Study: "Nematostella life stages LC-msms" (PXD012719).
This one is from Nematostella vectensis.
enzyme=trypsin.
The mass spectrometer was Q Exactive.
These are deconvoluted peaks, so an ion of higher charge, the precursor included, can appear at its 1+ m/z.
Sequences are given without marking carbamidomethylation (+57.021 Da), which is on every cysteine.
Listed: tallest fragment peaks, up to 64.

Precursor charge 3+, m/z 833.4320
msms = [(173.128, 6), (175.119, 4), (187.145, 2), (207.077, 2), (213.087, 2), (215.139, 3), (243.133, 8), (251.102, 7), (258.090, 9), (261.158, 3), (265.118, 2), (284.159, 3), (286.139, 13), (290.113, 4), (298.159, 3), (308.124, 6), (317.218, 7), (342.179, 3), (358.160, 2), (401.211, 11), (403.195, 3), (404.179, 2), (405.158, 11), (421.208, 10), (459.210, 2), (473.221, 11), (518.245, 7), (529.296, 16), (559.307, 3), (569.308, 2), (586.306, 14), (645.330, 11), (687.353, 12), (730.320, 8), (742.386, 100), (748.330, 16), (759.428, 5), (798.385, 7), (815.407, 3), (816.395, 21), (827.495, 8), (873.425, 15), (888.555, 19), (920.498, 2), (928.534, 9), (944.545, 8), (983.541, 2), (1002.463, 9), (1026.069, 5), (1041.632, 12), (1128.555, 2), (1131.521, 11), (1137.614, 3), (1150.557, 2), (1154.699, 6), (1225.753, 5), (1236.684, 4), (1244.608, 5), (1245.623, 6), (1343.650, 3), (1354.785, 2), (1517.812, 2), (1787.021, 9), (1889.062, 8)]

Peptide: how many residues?
The peptide has 23 residues.

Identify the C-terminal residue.
It is arginine (R).

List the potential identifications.
LSTVASPDVLATVLEEMPPFPER
ID confidence: high

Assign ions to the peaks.
175.119 -> y1, 401.211 -> y3, 645.330 -> y5, 742.386 -> y6, 873.425 -> y7, 1002.463 -> y8, 1131.521 -> y9, 1244.608 -> y10, 1343.650 -> y11, 559.307 -> b6, 983.541 -> b10, 284.159 -> b3-H2O, 1137.614 -> b12-H2O, 1236.684 -> b13-H2O, 173.128 -> a2, 342.179 -> internal-PPF, 473.221 -> internal-MPPF, 1245.623 -> y10 M+1

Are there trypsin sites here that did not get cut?
The peptide contains none.

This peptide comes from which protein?
AP-2 complex subunit alpha (NEMVEDRAFT_v1g236331, A7RH33), residues 585 to 607.